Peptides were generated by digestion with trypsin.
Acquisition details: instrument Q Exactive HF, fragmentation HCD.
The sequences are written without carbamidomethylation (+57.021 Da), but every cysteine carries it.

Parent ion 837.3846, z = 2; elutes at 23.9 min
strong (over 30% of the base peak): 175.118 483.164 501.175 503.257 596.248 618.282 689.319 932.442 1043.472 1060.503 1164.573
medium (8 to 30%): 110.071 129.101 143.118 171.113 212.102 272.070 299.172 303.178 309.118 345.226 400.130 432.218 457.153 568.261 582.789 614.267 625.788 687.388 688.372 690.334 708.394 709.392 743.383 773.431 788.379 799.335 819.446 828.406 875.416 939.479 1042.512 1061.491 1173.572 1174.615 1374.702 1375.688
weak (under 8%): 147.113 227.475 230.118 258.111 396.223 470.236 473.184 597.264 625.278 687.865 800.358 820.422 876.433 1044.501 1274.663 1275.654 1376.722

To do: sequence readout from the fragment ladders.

The neutral mass calculated from the precursor m/z 837.3846 and charge 2+ is 1672.755 Da.

y series, read from the C-terminus, starting from water plus a proton (19.018):
y1 175.118: +156.100 = R
y2 303.178: +128.060 = Q
y3 432.218: +129.040 = E
y4 503.257: +71.039 = A
y5 618.282: +115.025 = D
y6 689.319: +71.037 = A
y7 788.379: +99.060 = V
y8 875.416: +87.037 = S
y9 932.442: +57.026 = G
y10 1060.503: +128.061 = Q
y11 1173.572: +113.069 = L/I
Spacing between the final y ion and MH+: 500.19 = a stretch of undetermined residues

The b series goes from the N-terminus, and its starting value is a proton (1.007):
b? 272.070: +271.063 = a stretch of undetermined residues
b? 400.130: +128.060 = Q
b? 501.175: +101.045 = T
b? 614.267: +113.092 = L/I
b? 799.335: +185.068 = possibly A + N, or G + Q (order not shown)

Combined: [271.063]QTLQGSVADAEQR. These steps give only the mass of each gap. L is written for L/I.

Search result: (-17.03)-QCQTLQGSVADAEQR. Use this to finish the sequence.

271.063 = (-17.03)-QC(+57.02) (calculated 271.063)
Calculated mass 1672.747 Da; observed 1672.755 Da.

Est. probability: 99%
Peak identities: 143.118: int. VA-CO; 171.113: int. VA; 175.118: y1+; 272.070: b2+; 299.172: int. LQG; 303.178: y2+; 400.130: b3+; 432.218: y3+; 483.164: b4-H2O+; 501.175: b4+; 503.257: y4+; 596.248: b5-H2O+; 614.267: b5+; 618.282: y5+; 689.319: y6+; 788.379: y7+; 799.335: b7+; 875.416: y8+; 932.442: y9+; 1043.472: y10-NH3+; 1060.503: y10+; 1173.572: y11+